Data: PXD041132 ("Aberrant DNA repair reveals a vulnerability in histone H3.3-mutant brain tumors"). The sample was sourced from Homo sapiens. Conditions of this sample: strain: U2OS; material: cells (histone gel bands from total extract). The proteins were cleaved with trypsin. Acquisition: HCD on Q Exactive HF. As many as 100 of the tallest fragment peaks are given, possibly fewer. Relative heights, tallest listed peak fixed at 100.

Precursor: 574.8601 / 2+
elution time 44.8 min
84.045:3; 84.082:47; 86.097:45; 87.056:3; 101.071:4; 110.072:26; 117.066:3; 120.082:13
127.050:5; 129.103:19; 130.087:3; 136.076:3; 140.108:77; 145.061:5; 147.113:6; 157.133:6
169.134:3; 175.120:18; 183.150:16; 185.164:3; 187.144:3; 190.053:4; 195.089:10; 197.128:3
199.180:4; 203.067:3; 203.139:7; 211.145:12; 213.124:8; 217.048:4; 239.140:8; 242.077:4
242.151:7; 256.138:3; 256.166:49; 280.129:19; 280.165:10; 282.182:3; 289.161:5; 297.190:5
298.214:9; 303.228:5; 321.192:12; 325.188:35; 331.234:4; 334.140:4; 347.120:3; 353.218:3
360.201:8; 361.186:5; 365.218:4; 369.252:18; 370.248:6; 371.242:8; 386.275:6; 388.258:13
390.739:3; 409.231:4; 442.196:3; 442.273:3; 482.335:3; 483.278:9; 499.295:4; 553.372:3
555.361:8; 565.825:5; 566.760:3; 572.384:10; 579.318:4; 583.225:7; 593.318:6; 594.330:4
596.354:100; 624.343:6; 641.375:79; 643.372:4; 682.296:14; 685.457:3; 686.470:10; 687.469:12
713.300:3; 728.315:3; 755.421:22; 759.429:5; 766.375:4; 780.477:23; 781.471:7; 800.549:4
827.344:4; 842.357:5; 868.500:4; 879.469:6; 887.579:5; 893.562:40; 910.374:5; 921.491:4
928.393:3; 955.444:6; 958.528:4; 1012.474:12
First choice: AK(prop)LK(prop)PGAPVR (probable, 90%)
Elemental formula: C53H93N15O13
Calculated monoisotopic mass: 1147.7077 Da
Mass error: -1.8 ppm
Explained intensity: 32%
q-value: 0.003
Protein match: Filamin-C (FLNC, Q14315)
Protein positions: 260-269
Protein's organism: Homo sapiens
Precursor neutral mass: 1147.706 Da
Stretches of unproven order: A1-K2, P5-A7, P8-V9
Annotated peaks:
175.120  y1
371.242  y3
596.354  y6
780.477  y7
390.739  y7²⁺
893.562  y8
256.166  b2
369.252  b3
553.372  b4
239.140  b2-NH3
325.188  int. GAPV
482.335  int. K(prop)LK(prop)
86.097  L/I immonium